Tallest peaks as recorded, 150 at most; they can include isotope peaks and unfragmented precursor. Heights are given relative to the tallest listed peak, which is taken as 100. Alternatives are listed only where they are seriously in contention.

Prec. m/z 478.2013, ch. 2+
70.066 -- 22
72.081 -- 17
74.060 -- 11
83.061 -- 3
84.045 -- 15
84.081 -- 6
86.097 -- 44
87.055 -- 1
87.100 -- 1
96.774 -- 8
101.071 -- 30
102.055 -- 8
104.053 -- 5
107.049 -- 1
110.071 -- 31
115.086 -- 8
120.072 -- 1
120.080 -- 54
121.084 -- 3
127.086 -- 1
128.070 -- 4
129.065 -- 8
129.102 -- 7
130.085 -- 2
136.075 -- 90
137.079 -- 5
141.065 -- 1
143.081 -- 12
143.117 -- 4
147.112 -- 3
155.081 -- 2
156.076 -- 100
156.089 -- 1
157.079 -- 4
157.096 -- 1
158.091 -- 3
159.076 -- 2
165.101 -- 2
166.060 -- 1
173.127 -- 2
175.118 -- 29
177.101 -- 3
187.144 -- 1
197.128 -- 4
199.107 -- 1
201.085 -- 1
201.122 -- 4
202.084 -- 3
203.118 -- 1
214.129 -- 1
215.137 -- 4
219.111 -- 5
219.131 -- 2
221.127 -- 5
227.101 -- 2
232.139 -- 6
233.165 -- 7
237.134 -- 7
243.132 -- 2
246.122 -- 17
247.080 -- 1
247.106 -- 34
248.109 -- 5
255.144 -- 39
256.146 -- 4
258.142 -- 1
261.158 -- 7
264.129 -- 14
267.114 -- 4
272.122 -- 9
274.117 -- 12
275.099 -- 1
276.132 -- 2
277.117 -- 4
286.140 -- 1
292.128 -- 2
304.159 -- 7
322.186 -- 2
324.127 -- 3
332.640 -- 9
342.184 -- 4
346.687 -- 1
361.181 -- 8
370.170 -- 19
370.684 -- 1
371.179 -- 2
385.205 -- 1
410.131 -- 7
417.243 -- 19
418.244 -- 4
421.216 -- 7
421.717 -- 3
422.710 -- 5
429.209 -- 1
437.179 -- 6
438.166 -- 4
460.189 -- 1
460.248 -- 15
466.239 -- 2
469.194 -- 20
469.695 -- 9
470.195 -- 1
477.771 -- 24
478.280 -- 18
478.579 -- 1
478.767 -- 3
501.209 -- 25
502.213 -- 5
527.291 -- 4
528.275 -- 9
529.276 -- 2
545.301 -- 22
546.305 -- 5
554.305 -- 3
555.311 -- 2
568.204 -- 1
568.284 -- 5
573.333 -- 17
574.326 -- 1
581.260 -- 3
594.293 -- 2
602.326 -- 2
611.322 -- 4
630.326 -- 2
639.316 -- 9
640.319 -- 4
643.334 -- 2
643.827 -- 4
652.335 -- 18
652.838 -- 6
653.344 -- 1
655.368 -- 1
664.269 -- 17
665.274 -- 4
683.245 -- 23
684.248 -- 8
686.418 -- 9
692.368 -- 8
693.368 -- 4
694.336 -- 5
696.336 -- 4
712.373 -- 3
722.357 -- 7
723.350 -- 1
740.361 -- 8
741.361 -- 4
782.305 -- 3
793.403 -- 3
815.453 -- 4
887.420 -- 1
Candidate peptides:
1. QYYMDVH	very high, 98%
Mass error: -2.6 ppm
Matched intensity: 42%
Bond coverage: 5 of 6
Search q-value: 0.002
Observed mass: 954.388 Da
Residues the ladder does not order: Q1-Y2
Matched peaks:
| m/z | ion |
|---|---|
| 156.08 | y1 |
| 136.08 | Y immonium |
| 255.14 | y2 |
| 110.07 | H immonium |
| 101.07 | a1 |
| 501.21 | y4 |
| 683.25 | b5-H2O |
| 469.19 | p-H2O²⁺ |
| 370.17 | y3 |
| 72.08 | V immonium |
| 664.27 | y5 |
| 84.05 | Q-NH3 immonium |
| 264.13 | a2 |
| 274.12 | b2-H2O |
| 332.64 | y5²⁺ |
| 469.70 | p-H2O²⁺ isotope |
| 684.25 | b5-H2O isotope |
| 237.13 | y2-H2O |
| 437.18 | b3-H2O |
| 137.08 | Y immonium isotope |
| 104.05 | M immonium |
| 502.21 | y4 isotope |
| 665.27 | y5 isotope |
| 157.08 | y1 isotope |
| 256.15 | y2 isotope |
| 438.17 | b3-NH3 |
| 292.13 | b2 |
| 470.20 | p-H2O²⁺ 2nd isotope |
| 275.10 | b2-NH3 |

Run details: Proteolytic enzyme: trypsin. Fragment spectra were generated by HCD and measured on Q Exactive.